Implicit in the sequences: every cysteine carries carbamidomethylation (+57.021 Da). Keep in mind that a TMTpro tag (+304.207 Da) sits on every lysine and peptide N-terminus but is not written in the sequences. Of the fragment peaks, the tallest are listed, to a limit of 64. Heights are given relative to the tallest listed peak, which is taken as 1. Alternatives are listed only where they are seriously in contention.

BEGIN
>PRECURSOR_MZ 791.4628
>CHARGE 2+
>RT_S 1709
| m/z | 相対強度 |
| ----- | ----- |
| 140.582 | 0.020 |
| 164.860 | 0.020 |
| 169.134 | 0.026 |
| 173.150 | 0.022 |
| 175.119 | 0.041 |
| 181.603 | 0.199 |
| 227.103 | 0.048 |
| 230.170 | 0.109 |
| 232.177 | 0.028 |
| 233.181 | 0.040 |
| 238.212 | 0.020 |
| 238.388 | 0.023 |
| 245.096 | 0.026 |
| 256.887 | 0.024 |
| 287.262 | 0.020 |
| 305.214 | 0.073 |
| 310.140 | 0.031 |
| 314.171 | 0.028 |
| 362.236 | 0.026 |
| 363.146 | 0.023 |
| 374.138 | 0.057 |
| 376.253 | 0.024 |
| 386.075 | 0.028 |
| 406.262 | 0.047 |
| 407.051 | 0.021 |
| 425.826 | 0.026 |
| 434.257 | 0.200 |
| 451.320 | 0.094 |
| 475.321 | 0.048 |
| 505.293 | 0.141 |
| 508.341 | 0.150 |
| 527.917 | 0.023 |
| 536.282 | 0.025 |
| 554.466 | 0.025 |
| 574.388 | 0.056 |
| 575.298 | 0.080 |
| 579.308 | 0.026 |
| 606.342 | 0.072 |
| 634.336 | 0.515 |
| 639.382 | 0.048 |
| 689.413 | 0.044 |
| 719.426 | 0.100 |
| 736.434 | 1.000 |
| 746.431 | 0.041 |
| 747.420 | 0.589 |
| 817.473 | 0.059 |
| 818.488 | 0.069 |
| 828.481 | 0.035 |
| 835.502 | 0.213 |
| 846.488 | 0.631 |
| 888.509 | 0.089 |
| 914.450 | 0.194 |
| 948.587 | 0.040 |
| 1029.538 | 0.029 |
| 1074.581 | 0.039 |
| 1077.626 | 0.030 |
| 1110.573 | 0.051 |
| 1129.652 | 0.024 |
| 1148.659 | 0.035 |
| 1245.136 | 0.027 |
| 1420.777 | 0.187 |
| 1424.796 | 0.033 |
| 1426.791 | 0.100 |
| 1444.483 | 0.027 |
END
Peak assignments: tag ion (305.214) | internal AEI (314.171) | a1 (406.262) | b1 (434.257) | y1 (451.320) | b2 (505.293) | y2 (508.341) | a3 (606.342) | b3 (634.336) | y3 (639.382) | a4 (719.426) | y4 (736.434) | b4 (747.420) | a5 (818.488) | b5-H2O (828.481) | y5 (835.502) | b5 (846.488) | y6 (948.587) | b7 (1074.581) | y7 (1077.626) | y8 (1148.659)
Top candidate: EAEIVPMGK
Confidence: 0.99
Mods: only the fixed ones
Molecular formula: C58[13C]14H122N12[15N]4O20S
Calculated monoisotopic mass: 1580.9093 Da
Precursor error: +1.1 ppm
Share of listed intensity explained: 66%
Bonds covered: 8 of 8
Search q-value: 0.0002
Protein match: Filamin-B (Flnb, Q80X90)
Protein positions: 2142-2150
Taxon: Mus musculus
Neutral mass: 1580.911 Da
Cleavage: one end was not made by the enzyme
Order not shown by the fragments: none

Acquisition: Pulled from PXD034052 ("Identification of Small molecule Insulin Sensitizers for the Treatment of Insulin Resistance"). Sample organism: Mus musculus. Conditions of this sample: multiplex: pooled TMTpro-16plex channels of mixed experimental conditions. Protease used: trypsin. Fragment spectra were generated by HCD and measured on Orbitrap Eclipse.